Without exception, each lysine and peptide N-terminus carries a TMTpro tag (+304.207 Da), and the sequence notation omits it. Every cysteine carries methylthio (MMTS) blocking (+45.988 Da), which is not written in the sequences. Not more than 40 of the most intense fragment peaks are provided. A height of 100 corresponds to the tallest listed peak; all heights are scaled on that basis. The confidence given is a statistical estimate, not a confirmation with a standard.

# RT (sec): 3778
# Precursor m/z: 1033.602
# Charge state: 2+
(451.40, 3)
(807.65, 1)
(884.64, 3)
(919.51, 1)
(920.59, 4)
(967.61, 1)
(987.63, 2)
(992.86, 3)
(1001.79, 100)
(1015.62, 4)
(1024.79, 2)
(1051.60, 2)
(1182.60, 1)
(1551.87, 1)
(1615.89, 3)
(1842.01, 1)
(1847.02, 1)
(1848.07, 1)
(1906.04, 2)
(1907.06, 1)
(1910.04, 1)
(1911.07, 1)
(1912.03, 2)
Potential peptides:
#1 FKMPEM[Oxidation]NIK	0.90
Mods: oxidation on M6
Calculated monoisotopic mass: 2065.1886 Da
Bond coverage: 3 of 8
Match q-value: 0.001
Protein match: Neuroblast differentiation-associated protein AHNAK (AHNAK, Q09666)
Organism: Homo sapiens
Precursor neutral mass: 2065.189 Da
Order taken from the database: F1-K2, P4-I8
Assigned peaks: 451.40 (y1+), 884.64 (b2+), 987.63 (a3+), 1015.62 (b3+), 1051.60 (y6+), 1182.60 (y7+), 1615.89 (b8+)

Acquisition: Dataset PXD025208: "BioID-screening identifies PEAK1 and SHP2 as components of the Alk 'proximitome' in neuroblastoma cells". organism=Homo sapiens. Sample conditions: strain: neuroblastoma cell line expressing inducible ALK-BirA*; material: cells; extract: streptavidin pull-down of biotinylated proteins. Proteolysis was carried out with trypsin. Note that the data were acquired on Orbitrap Fusion Lumos with CID fragmentation. The fragment scans are low resolution (about ±0.5 m/z).